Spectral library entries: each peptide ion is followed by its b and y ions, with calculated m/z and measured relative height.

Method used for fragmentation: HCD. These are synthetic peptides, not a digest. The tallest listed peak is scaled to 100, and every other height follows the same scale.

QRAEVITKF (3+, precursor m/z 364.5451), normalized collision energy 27
166.086	13 (y1)
243.127	10 (b4²⁺)
254.660	8 (y4²⁺)
285.167	4 (b2)
292.661	1 (b5²⁺)
294.181	37 (y2)
356.204	5 (b3)
395.229	57 (y3)
463.775	3 (b8²⁺)
482.285	1 (y8²⁺)
485.247	100 (b4)
508.313	37 (y4)
584.315	51 (b5)
607.381	6 (y5)
697.399	3 (b6)
798.447	2 (b7)

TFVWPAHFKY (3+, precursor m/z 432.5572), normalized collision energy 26
182.081	4 (y1)
249.123	26 (b2)
297.655	2 (y4²⁺)
310.176	2 (y2)
333.174	1 (y5²⁺)
348.192	2 (b3)
381.700	27 (y6²⁺)
457.245	3 (y3)
474.740	36 (y7²⁺)
524.274	16 (y8²⁺)
594.303	6 (y4)
597.808	6 (y9²⁺)
631.324	1 (b5)
665.341	4 (y5)
762.393	100 (y6)
948.473	9 (y7)

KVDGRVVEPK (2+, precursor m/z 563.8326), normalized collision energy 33
147.113	15 (y1)
244.166	95 (y2)
343.198	5 (b3)
392.737	6 (y7²⁺)
442.253	8 (b8²⁺)
490.780	9 (b9²⁺)
499.785	8 (y9²⁺)
754.457	16 (b7)
784.468	17 (y7)
883.500	100 (b8)
899.495	38 (y8)
980.552	6 (b9)
998.563	29 (y9)

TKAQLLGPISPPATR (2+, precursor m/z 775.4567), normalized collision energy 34
175.119	10 (y1)
230.150	18 (b2)
276.167	2 (y2)
301.187	8 (b3)
419.743	1 (y8²⁺)
429.246	5 (b4)
444.257	3 (y4)
541.309	21 (y5)
542.330	8 (b5)
628.341	16 (y6)
655.414	7 (b6)
712.435	3 (b7)
724.933	1 (y14²⁺)
741.425	2 (y7)
838.478	44 (y8)
895.500	100 (y9)
1008.584	59 (y10)
1009.604	19 (b10)
1121.668	27 (y11)
1249.726	12 (y12)
1320.763	23 (y13)

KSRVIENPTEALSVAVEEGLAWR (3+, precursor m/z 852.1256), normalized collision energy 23
175.119	14 (y1)
357.219	2 (b6²⁺)
361.198	23 (y2)
432.235	24 (y3)
480.251	2 (y8²⁺)
513.291	10 (b9²⁺)
545.319	10 (y4)
565.304	2 (y10²⁺)
577.812	18 (b10²⁺)
584.388	3 (b5)
602.341	32 (y5)
613.330	65 (b11²⁺)
669.872	83 (b12²⁺)
713.388	66 (b13²⁺)
731.383	31 (y6)
762.923	63 (b14²⁺)
798.441	100 (b15²⁺)
827.473	7 (b7)
847.975	53 (b16²⁺)
860.426	55 (y7)
864.452	6 (y16²⁺)
912.497	30 (b17²⁺)
959.495	64 (y8)
977.018	35 (b18²⁺)
1005.529	11 (b19²⁺)
1030.532	77 (y9)
1062.071	21 (b20²⁺)
1097.589	21 (b21²⁺)
1129.600	24 (y10)
1190.629	7 (b22²⁺)
1216.632	34 (y11)
1225.654	3 (b11)
1329.716	5 (y12)

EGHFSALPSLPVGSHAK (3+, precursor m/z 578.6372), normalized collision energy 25
147.113	1 (y1)
324.130	2 (b3)
348.195	75 (y7²⁺)
355.209	1 (y3)
371.680	2 (b7²⁺)
404.737	6 (y8²⁺)
420.206	5 (b8²⁺)
442.241	1 (y4)
463.722	9 (b9²⁺)
471.199	2 (b4)
496.780	23 (y10²⁺)
499.262	12 (y5)
520.264	3 (b10²⁺)
558.231	1 (b5)
568.790	2 (b11²⁺)
598.331	9 (y6)
629.268	9 (b6)
632.356	1 (y13²⁺)
695.383	100 (y7)
742.352	40 (b7)
758.881	1 (b15²⁺)
794.399	1 (b16²⁺)
808.468	3 (y8)
895.500	5 (y9)
926.437	21 (b9)
992.552	6 (y10)
1039.521	14 (b10)

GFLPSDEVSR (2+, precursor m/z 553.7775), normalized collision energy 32
175.119	2 (y1)
205.097	26 (b2)
262.151	2 (y2)
318.181	5 (b3)
346.664	1 (y6²⁺)
361.219	4 (y3)
395.190	71 (y7²⁺)
415.234	1 (b4)
451.733	9 (y8²⁺)
490.262	6 (y4)
525.267	1 (y9²⁺)
605.289	7 (y5)
692.321	18 (y6)
789.374	100 (y7)
845.404	1 (b8)
902.458	5 (y8)

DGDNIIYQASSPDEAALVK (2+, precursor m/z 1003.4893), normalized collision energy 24
147.113	5 (y1)
246.181	7 (y2)
288.083	2 (b3)
359.265	7 (y3)
402.126	20 (b4)
430.302	4 (y4)
501.340	3 (y5)
515.210	66 (b5)
608.314	1 (y12²⁺)
628.294	38 (b6)
630.382	4 (y6)
689.846	2 (y13²⁺)
745.409	1 (y7)
746.388	1 (y14²⁺)
791.357	20 (b7)
802.930	1 (y15²⁺)
842.462	36 (y8)
919.416	13 (b8)
929.494	31 (y9)
990.453	20 (b9)
1016.526	63 (y10)
1077.485	7 (b10)
1087.563	63 (y11)
1164.517	3 (b11)
1215.622	40 (y12)
1378.685	100 (y13)
1491.769	45 (y14)
1505.639	1 (b14)
1604.853	3 (y15)
1647.713	2 (b16)
1760.797	2 (b17)

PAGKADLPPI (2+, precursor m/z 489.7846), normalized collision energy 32
132.102	7 (y1)
169.097	11 (b2)
226.119	3 (b3)
229.155	100 (y2)
326.207	95 (y3)
354.214	11 (b4)
375.711	27 (b8²⁺)
424.237	5 (b9²⁺)
425.251	7 (b5)
540.278	20 (b6)
625.356	15 (y6)
653.362	48 (b7)
750.414	29 (b8)
810.472	4 (y8)
881.509	6 (y9)

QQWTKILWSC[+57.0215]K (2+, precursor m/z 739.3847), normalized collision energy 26
147.113	17 (y1)
257.124	57 (b2)
307.143	42 (y2)
394.175	82 (y3)
443.204	16 (b3)
518.286	9 (y8²⁺)
544.251	5 (b4)
580.255	69 (y4)
611.326	43 (y9²⁺)
666.332	18 (b10²⁺)
675.355	24 (y10²⁺)
693.339	81 (y5)
785.430	16 (b6)
806.423	60 (y6)
898.515	17 (b7)
934.518	39 (y7)
1035.566	65 (y8)
1084.594	15 (b8)
1171.626	4 (b9)
1221.645	100 (y9)

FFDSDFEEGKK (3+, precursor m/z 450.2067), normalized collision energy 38
147.113	87 (y1)
275.208	33 (y2)
295.144	37 (b2)
332.229	100 (y3)
369.195	22 (y6²⁺)
410.171	28 (b3)
426.709	9 (y7²⁺)
461.272	96 (y4)
470.225	14 (y8²⁺)
527.738	10 (y9²⁺)
590.314	68 (y5)
612.230	7 (b5)
737.383	72 (y6)
852.410	52 (y7)
939.442	41 (y8)
1054.469	22 (y9)

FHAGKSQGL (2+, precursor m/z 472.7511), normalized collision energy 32
132.102	6 (y1)
189.123	7 (y2)
271.148	1 (b5²⁺)
285.135	100 (b2)
314.664	1 (b6²⁺)
317.182	3 (y3)
356.172	16 (b3)
378.693	1 (b7²⁺)
399.217	75 (y8²⁺)
404.214	6 (y4)
407.204	1 (b8²⁺)
413.193	3 (b4)
532.309	5 (y5)
541.288	2 (b5)
589.330	18 (y6)
628.320	1 (b6)
660.367	49 (y7)
756.379	1 (b7)
797.426	3 (y8)
813.400	1 (b8)

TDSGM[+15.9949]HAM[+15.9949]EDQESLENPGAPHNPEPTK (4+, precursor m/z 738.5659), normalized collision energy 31
147.113	8 (y1)
217.082	45 (b2)
248.160	3 (y2)
304.114	4 (b3)
345.213	40 (y3)
358.637	1 (b7²⁺)
361.135	1 (b4)
382.196	2 (y11³⁺)
411.709	4 (y7²⁺)
432.155	3 (b8²⁺)
460.235	26 (y8²⁺)
474.256	2 (y4)
495.754	4 (y9²⁺)
496.676	4 (b9²⁺)
524.265	6 (y10²⁺)
554.190	16 (b10²⁺)
571.309	28 (y5)
572.791	100 (y11²⁺)
618.219	17 (b11²⁺)
629.812	30 (y12²⁺)
645.230	3 (b6)
682.740	11 (b12²⁺)
685.352	22 (y6)
694.334	18 (y13²⁺)
716.267	6 (b7)
726.256	6 (b13²⁺)
750.876	10 (y14²⁺)
794.392	23 (y15²⁺)
815.364	1 (y22³⁺)
822.410	5 (y7)
858.913	9 (y16²⁺)
863.302	7 (b8)
912.394	3 (y25³⁺)
919.463	62 (y8)
922.942	1 (y17²⁺)
990.500	6 (y9)
992.345	5 (b9)
1047.522	9 (y10)
1107.372	11 (b10)
1144.575	38 (y11)
1235.430	6 (b11)
1258.617	7 (y12)
1364.473	2 (b12)
1387.660	3 (y13)